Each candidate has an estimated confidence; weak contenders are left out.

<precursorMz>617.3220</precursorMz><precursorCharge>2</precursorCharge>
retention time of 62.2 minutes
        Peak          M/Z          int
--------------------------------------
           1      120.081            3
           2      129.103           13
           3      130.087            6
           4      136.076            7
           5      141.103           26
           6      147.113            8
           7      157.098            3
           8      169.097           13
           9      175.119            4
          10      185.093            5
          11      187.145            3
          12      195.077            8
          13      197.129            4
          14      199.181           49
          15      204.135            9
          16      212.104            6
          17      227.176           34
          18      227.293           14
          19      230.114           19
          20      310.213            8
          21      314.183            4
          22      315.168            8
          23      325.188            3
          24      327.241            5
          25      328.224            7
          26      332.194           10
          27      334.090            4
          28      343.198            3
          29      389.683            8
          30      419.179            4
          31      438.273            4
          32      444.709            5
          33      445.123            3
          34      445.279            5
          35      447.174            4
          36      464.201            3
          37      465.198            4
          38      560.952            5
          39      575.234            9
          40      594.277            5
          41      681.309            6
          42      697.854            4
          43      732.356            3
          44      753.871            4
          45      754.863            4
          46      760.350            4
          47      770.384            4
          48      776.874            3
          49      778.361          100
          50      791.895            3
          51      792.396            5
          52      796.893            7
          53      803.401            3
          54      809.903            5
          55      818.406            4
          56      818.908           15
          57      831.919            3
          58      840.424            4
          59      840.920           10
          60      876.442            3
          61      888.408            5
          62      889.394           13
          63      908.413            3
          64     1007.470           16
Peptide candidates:
* LLTQPSC(mmts)IQGK [99%]
Modifications: methylthio (MMTS) blocking on C7 | Explained intensity: 67% | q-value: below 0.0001
Interpreted peaks:
147.113  y1
204.135  y2
332.194  y3
445.279  y4
594.277  y5
681.309  y6
778.361  y7
389.683  y7²⁺
1007.470  y9
227.176  b2
328.224  b3
129.103  y1-H2O
130.087  y1-NH3
314.183  y3-H2O
315.168  y3-NH3
760.350  y7-H2O
888.408  y8-H2O
889.394  y8-NH3
444.709  y8-H2O²⁺
310.213  b3-H2O
438.273  b4-H2O
199.181  a2
157.098  int PS-CO
185.093  int PS
212.104  int TQ-H2O
230.114  int TQ
325.188  int LTQ-H2O
334.090  int PSC(mmts)
343.198  int LTQ
447.174  int PSC(mmts)I
575.234  int PSC(mmts)IQ

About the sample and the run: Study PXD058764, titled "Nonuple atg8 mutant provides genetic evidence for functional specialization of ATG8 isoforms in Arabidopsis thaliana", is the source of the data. The sample was prepared from Arabidopsis thaliana. The study tests whether the nine ATG8 isoforms of Arabidopsis thaliana have specialised functions, using a nonuple atg8 mutant complemented with single isoforms. Proximity labelling proteomics (TurboID fused to ATG8A or ATG8H, with TurboID alone as control) in seedlings under nitrogen starvation or control medium identifies isoform-specific interactors. The peptides result from digestion with trypsin. Fragmentation: HCD; instrument: Orbitrap Exploris 480.